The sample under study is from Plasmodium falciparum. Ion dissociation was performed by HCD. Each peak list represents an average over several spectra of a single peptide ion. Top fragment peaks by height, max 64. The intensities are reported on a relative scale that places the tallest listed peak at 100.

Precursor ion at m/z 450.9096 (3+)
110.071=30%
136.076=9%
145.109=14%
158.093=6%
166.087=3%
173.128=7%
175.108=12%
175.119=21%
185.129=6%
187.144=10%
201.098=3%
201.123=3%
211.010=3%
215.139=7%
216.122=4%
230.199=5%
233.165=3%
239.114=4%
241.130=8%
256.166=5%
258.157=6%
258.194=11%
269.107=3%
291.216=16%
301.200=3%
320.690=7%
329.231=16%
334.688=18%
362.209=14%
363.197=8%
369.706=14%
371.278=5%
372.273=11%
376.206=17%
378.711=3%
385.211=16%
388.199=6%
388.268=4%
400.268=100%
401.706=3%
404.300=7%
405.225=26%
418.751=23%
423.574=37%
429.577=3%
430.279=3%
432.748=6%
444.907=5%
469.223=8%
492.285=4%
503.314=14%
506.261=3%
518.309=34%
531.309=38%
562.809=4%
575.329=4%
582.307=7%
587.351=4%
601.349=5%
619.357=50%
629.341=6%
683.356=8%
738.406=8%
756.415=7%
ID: (itraq4)-LAAMHTLFM(ox)R (99%)
Intensity explained: 68%
Order not fixed by the main ion series: F8-M9
Ions assigned: H immonium (110.071), whole tag (145.109), y1-NH3 (158.093), y1 (175.119), int TL-CO (187.144), int TL (215.139), a1 (230.199), int HT (239.114), y2-CH4SO (258.157), b1 (258.194), int MH (269.107), b2 (329.231), b5²⁺ (334.688), int TLF (362.209), a3 (372.273), b6-H2O²⁺ (376.206), b6²⁺ (385.211), b3 (400.268), y6-H2O²⁺ (401.706), y3-CH4SO (405.225), precursor-CH4SO³⁺ (429.577), b7-H2O²⁺ (432.748), precursor-H2O³⁺ (444.907), y3 (469.223), a4 (503.314), y4-CH4SO (518.309), b4 (531.309), y4 (582.307), y5-CH4SO (619.357), y5 (683.356), y6-CH4SO (756.415)